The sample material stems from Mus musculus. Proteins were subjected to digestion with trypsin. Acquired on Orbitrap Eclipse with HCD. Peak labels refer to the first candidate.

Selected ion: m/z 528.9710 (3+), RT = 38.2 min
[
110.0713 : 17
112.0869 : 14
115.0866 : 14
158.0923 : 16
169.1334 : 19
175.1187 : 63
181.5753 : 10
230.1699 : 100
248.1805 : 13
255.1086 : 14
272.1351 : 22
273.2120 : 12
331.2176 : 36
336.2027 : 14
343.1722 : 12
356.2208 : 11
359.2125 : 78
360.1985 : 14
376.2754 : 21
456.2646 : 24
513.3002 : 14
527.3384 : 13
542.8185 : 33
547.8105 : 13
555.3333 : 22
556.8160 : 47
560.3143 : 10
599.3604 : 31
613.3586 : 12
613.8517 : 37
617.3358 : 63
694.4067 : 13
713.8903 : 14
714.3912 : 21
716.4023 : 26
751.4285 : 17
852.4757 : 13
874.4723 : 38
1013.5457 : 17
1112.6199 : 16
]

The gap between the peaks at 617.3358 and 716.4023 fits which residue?
The residue mass of valine (V) is 99.0684, which matches the gap of 99.0665.

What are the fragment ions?
230.1699 -> intact tag | 359.2125 -> b1 | 175.1187 -> y1 | 617.3358 -> y6 | 556.8160 -> b9²⁺ | 874.4723 -> y9 | 613.8517 -> y12²⁺ | 331.2176 -> a1 | 716.4023 -> y7 | 456.2646 -> b2 | 272.1351 -> y2-NH3 | 555.3333 -> b3 | 1013.5457 -> y10-NH3 | 751.4285 -> b5-NH3 | 1112.6199 -> b9 | 158.0923 -> y1-NH3 | 112.0869 -> immonium R-NH3 | 360.1985 -> y3 | 513.3002 -> b8²⁺ | 527.3384 -> a3 | 547.8105 -> b9-H2O²⁺ | 852.4757 -> b6-NH3 | 694.4067 -> b4-NH3 | 613.3586 -> b10²⁺ | 343.1722 -> y3-NH3 | 356.2208 -> b4²⁺ | 560.3143 -> y5

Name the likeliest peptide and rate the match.
* [TMT6plex]-EPVRGTVGSIANR - 0.99

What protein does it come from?
Microtubule-associated protein 1S (Map1s, Q8C052), residues 475 to 487.

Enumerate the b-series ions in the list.
b1, b2, b3, b4, b8, b9 and b10.

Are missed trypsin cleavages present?
The sequence shows 1: after R4.

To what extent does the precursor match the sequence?
We calculate m/z 528.9722, so the error is -2.2 ppm.